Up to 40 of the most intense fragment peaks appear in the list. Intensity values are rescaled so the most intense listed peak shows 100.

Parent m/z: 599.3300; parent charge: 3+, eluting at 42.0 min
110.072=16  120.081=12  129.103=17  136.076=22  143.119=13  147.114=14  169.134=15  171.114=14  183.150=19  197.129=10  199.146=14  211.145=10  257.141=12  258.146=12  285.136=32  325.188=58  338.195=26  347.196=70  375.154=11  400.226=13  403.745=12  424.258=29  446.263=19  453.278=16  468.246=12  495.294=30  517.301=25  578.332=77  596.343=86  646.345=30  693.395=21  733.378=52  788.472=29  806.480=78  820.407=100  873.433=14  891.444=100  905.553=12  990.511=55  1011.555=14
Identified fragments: 147.114: y1, 347.196: y3, 446.263: y4, 517.301: y5, 646.345: y6, 733.378: y7, 820.407: y8, 891.444: y9, 990.511: y10, 197.129: b2, 325.188: b3, 424.258: b4, 495.294: b5, 596.343: b6, 693.395: b7, 806.480: b8, 905.553: b9, 129.103: y1-H2O, 258.146: y2-H2O, 873.433: y9-H2O, 578.332: b6-H2O, 788.472: b8-H2O, 169.134: a2, 143.119: int. VA-CO, 171.114: int. VA, 183.150: int. PI-CO, 211.145: int. PI, 375.154: int. ASSE
Candidate peptides: {"PVQVATPIVASSEAVAEK": "90%"}
Modified residues: none | Monoisotopic mass: 1794.9727 Da | Error: -2.5 ppm | Matched intensity: 83% | Protein's organism: Homo sapiens | Precursor neutral mass: 1794.968 Da | Order not shown by the fragments: P1-V2, A16-E17

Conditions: This one is from Homo sapiens. Digestion was done with trypsin. The peptide ions were fragmented by HCD.